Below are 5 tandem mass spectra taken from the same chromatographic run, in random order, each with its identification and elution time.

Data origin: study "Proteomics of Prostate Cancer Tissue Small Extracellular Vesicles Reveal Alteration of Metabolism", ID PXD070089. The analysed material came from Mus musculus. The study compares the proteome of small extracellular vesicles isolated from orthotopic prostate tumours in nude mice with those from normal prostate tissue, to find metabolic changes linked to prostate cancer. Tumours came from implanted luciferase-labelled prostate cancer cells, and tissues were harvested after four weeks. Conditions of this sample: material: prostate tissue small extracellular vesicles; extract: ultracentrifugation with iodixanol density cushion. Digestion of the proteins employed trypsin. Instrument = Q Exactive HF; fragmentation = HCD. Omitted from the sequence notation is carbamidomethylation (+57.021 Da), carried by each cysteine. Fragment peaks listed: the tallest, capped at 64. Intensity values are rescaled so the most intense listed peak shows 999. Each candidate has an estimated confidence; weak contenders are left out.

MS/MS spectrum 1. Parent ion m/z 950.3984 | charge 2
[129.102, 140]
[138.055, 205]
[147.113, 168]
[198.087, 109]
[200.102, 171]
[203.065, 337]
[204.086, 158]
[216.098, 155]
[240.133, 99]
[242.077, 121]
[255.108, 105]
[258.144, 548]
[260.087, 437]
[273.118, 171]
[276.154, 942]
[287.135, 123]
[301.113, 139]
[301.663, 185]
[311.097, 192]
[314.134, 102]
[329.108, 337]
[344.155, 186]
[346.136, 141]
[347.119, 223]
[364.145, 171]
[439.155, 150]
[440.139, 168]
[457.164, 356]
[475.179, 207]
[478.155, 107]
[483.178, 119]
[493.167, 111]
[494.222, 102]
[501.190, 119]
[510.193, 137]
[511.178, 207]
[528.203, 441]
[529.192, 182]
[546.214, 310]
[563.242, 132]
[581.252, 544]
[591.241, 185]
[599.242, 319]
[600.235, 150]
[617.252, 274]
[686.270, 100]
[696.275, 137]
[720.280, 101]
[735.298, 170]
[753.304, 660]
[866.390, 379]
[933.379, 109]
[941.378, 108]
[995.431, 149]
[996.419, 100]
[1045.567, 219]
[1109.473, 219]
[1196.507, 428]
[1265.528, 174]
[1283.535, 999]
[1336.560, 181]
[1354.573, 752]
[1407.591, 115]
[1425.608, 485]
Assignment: SDGSQAASSNELGDSW(diox)EK
Confidence: 0.90
Identified fragments:
  147.113 y1 +K
  276.154 y2 +E
  494.222 y3 +W(diox)
  581.252 y4 +S
  696.275 y5 +D
  753.304 y6 +G
  866.390 y7 +L
  995.431 y8 +E
  1109.473 y9 +N
  1196.507 y10 +S
  1283.535 y11 +S
  1354.573 y12 +A
  1425.608 y13 +A
  203.065 b2 +SD
  260.087 b3 +G
  347.119 b4 +S
  475.179 b5 +Q
  546.214 b6 +A
  617.252 b7 +A
  129.102 y1-H2O
  258.144 y2-H2O
  563.242 y4-H2O
  735.298 y6-H2O
  1265.528 y11-H2O
  1336.560 y12-H2O
  1407.591 y13-H2O
  242.077 b3-H2O
  329.108 b4-H2O
  457.164 b5-H2O
  528.203 b6-H2O
  529.192 b6-NH3
  599.242 b7-H2O
  686.270 b8-H2O
  941.378 precursor-H2O++
  198.087 internal-SQ-H2O
  200.102 internal-QA
  216.098 internal-SQ
  255.108 internal-GSQ-H2O
  273.118 internal-GSQ
  287.135 internal-SQA
  344.155 internal-GSQA
  478.155 internal-GDSW(diox)
Eluted at 16.9 min

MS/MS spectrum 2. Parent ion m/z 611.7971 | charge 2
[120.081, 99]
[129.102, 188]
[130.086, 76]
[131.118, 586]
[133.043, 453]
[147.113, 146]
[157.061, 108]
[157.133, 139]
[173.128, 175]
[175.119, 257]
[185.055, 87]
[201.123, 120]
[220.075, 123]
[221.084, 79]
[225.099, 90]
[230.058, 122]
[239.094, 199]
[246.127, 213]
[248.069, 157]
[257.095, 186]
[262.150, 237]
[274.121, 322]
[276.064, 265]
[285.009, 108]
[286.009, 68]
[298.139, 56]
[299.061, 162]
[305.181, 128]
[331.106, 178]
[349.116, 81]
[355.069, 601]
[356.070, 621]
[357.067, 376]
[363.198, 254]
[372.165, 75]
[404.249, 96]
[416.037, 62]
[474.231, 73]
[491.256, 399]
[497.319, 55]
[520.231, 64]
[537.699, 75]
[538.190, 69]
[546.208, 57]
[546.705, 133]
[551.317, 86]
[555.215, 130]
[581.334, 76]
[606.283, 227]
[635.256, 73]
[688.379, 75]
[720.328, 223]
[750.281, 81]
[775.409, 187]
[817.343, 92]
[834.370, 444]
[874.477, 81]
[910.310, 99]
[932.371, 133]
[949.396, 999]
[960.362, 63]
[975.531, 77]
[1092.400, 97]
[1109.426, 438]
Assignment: CSTVSHFVGTK
Confidence: 0.99
Identified fragments:
  147.113 y1 +K
  305.181 y3 +GT
  404.249 y4 +V
  551.317 y5 +F
  688.379 y6 +H
  775.409 y7 +S
  874.477 y8 +V
  975.531 y9 +T
  248.069 b2 +CS
  349.116 b3 +T
  129.102 y1-H2O
  130.086 y1-NH3
  230.058 b2-H2O
  331.106 b3-H2O
  133.043 a1
  220.075 a2
  120.081 imm F
Eluted at 19.7 min

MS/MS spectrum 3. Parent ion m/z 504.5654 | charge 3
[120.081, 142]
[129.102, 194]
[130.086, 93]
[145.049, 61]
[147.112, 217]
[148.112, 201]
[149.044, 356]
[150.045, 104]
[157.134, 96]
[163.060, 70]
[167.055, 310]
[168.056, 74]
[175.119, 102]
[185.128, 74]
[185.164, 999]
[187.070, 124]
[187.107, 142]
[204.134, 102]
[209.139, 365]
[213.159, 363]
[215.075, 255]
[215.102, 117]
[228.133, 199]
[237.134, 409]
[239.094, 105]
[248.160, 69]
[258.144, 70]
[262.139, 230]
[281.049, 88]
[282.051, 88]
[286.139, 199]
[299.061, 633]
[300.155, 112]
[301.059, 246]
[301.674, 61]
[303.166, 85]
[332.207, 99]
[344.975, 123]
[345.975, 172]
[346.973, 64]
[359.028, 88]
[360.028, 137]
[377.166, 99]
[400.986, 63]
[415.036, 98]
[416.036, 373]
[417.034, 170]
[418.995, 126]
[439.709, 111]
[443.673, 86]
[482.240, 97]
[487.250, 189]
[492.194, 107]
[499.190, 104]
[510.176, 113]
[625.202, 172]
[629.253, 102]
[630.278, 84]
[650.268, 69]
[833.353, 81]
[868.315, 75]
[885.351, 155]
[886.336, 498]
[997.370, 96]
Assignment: VLADVQPCHDN(deam)DK
Confidence: 0.99
Identified fragments:
  147.112 y1 +K
  262.139 y2 +D
  377.166 y3 +N(deam)
  492.194 y4 +D
  629.253 y5 +H
  886.336 y7 +PC
  443.673 y7++
  650.268 y11++
  213.159 b2 +VL
  129.102 y1-H2O
  130.086 y1-NH3
  868.315 y7-H2O
  997.370 y8-NH3
  499.190 y8-NH3++
  185.164 a2
  286.139 internal-ADV
  300.155 internal-LAD
  510.176 internal-PCHD
  625.202 internal-PCHDN(deam)
Eluted at 15.1 min

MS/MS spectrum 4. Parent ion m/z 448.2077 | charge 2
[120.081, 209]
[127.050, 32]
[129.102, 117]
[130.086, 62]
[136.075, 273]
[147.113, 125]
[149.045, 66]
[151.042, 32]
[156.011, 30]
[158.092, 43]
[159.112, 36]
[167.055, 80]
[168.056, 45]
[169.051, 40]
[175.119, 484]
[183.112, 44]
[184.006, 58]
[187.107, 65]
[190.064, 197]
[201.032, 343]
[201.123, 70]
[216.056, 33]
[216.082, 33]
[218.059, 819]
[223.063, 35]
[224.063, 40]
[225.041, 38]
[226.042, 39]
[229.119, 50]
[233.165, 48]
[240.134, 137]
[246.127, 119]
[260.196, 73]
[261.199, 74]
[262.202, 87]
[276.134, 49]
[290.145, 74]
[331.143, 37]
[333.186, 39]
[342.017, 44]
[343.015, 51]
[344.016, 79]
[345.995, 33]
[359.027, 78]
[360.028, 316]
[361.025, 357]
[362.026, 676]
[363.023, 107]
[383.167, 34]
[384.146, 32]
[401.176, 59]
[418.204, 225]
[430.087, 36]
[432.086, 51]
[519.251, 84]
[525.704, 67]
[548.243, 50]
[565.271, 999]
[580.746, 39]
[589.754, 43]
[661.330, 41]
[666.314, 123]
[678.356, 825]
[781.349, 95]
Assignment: GCIFQDR
Confidence: 0.99
Identified fragments:
  175.119 y1 +R
  290.145 y2 +D
  418.204 y3 +Q
  565.271 y4 +F
  678.356 y5 +I
  218.059 b2 +GC
  331.143 b3 +I
  158.092 y1-NH3
  401.176 y3-NH3
  548.243 y4-NH3
  661.330 y5-NH3
  190.064 a2
  276.134 internal-FQ
  120.081 imm F
Eluted at 21.4 min

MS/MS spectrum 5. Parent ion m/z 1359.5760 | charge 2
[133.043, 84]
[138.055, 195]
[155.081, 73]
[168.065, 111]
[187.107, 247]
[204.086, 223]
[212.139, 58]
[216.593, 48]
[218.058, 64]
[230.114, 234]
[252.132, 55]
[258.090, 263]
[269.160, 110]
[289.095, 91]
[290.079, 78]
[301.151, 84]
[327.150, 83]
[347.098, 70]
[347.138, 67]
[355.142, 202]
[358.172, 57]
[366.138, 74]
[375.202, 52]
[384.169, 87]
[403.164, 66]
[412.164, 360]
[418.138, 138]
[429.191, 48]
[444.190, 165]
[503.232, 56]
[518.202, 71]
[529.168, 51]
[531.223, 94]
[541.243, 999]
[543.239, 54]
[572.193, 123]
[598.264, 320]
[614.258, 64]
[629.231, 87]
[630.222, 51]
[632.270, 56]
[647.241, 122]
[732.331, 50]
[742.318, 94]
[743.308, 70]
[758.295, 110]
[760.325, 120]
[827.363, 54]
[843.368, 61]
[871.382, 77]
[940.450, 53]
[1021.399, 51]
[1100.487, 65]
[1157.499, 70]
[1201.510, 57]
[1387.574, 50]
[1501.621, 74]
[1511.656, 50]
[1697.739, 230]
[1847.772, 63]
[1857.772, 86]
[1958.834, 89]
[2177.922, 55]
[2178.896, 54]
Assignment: TQAGCEITCPVNSHYELCGPPCPA
Confidence: 0.99
Identified fragments:
  187.107 y2 +PA
  347.138 y3 +C
  444.190 y4 +P
  541.243 y5 +P
  598.264 y6 +G
  758.295 y7 +C
  871.382 y8 +L
  1387.574 y12
  1501.621 y13 +N
  1697.739 y15 +PV
  1857.772 y16 +C
  1958.834 y17 +T
  230.114 b2 +TQ
  301.151 b3 +A
  358.172 b4 +G
  518.202 b5 +C
  647.241 b6 +E
  760.325 b7 +I
  1021.399 b9 +TC
  1847.772 b16
  2177.922 b19 +LCG
  629.231 b6-H2O
  630.222 b6-NH3
  742.318 b7-H2O
  743.308 b7-NH3
  843.368 b8-H2O
  732.331 a7
  155.081 internal-GP
  218.058 internal-GC
  252.132 internal-GPP
  258.090 internal-CP
  289.095 internal-AGC
  290.079 internal-CE
  355.142 internal-PPC
  403.164 internal-CEI
  412.164 internal-CGPP
  418.138 internal-AGCE
  133.043 imm C(cam)
Eluted at 35.9 min